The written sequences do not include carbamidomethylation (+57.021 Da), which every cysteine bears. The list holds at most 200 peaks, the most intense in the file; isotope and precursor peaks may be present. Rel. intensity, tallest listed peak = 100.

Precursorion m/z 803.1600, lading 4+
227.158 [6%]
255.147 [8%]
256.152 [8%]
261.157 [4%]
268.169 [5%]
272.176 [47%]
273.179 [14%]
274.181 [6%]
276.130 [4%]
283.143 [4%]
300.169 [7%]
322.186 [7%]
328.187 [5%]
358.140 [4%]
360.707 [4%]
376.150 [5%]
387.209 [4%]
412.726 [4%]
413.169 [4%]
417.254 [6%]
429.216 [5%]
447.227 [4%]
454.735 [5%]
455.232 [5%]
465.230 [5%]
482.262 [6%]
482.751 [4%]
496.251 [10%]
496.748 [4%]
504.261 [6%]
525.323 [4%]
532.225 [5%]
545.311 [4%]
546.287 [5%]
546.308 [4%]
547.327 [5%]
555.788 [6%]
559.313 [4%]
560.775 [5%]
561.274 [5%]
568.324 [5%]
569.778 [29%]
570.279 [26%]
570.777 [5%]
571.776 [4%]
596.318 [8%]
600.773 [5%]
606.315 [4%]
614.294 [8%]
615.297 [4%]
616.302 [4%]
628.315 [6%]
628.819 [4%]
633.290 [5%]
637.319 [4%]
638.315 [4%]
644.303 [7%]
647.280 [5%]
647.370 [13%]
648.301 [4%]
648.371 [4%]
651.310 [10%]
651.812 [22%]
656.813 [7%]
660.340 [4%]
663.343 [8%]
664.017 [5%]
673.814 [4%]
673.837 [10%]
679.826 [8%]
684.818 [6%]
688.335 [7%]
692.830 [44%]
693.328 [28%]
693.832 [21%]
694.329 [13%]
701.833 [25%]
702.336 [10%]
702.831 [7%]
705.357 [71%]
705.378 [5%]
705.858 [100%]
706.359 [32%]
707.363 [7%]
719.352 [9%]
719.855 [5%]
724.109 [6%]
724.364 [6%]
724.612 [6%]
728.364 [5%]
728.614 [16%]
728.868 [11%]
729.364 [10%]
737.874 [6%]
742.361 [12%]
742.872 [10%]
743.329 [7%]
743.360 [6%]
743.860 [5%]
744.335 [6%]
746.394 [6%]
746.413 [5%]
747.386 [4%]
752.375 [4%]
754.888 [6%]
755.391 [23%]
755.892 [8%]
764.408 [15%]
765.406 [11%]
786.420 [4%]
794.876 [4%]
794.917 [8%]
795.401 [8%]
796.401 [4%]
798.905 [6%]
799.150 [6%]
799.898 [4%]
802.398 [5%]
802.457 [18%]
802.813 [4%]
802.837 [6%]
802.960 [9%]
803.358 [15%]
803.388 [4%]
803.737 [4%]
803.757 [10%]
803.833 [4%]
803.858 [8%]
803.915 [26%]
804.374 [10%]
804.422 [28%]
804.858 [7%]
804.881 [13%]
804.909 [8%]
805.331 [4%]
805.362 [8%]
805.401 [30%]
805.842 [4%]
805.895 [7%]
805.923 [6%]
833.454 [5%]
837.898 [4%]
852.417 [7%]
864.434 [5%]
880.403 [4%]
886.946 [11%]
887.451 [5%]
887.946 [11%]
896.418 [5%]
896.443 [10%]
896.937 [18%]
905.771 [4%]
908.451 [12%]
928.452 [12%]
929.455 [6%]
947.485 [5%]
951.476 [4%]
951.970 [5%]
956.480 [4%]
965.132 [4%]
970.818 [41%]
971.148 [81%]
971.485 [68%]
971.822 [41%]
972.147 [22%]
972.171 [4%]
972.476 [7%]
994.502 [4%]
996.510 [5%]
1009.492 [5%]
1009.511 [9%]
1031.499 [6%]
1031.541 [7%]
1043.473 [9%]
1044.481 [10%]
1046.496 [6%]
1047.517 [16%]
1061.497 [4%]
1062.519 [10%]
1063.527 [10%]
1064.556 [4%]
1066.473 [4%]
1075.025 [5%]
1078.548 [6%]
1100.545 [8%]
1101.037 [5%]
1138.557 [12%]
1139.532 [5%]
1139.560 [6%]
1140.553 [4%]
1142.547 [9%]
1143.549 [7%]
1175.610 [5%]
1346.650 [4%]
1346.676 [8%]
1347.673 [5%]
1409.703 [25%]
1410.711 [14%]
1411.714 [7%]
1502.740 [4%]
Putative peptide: WIPVNREPASGTEYTVPGLVDGKEYEFR
Certainty: good
Alternative assignments: -
Modified residues: none
Theoretical neutral mass: 3208.5829 Da
Precursor error: +8.7 ppm
Matched intensity: 40%
Cleavages seen: 13 of 27
Explained peaks: 322.19 [y(2)+]; 614.29 [y(4)+]; 743.33 [y(5)+]; 928.45 [y(7)+]; 1043.47 [y(8)+]; 1142.55 [y(9)+]; 628.32 [y(10)++]; 1409.70 [y(12)+]; 705.36 [y(12)++]; 754.89 [y(13)++]; 805.40 [y(14)++]; 886.95 [y(15)++]; 951.48 [y(16)++]; 970.82 [y(26)+++]; 728.36 [y(26)++++]; 300.17 [b(2)+]; 719.35 [b(13)++]; 1100.55 [y(20)-H2O++]; 272.18 [a(2)+]; 798.91 [parent-NH3++++]; 328.19 [internal LVD]; 482.26 [internal PGLVD]; 273.18 [a(2)+ iso1]; 274.18 [a(2)+ iso2]; 615.30 [y(4)+ iso1]; 628.82 [y(10)++ iso1]; 705.86 [y(12)++ iso1]; 706.36 [y(12)++ iso2]; 719.86 [b(13)++ iso1]; 728.61 [y(26)++++ iso1]; 728.87 [y(26)++++ iso2]; 744.34 [y(5)+ iso1]; 799.15 [parent-NH3++++ iso1]; 887.45 [y(15)++ iso1]; 887.95 [y(15)++ iso2]; 929.46 [y(7)+ iso1]; 951.97 [y(16)++ iso1]; 971.15 [y(26)+++ iso1]; 971.49 [y(26)+++ iso2]; 971.82 [y(26)+++ iso3]; 1044.48 [y(8)+ iso1]; 1101.04 [y(20)-H2O++ iso1]; 1143.55 [y(9)+ iso1]; 1410.71 [y(12)+ iso1]; 1411.71 [y(12)+ iso2]

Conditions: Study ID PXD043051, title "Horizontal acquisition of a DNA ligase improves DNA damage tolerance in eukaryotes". The sample originates from Adineta vaga. The sample: material: whole animal soluble protein extract. Cleaved with trypsin. The mass spectrometer used for acquisition was timsTOF Pro.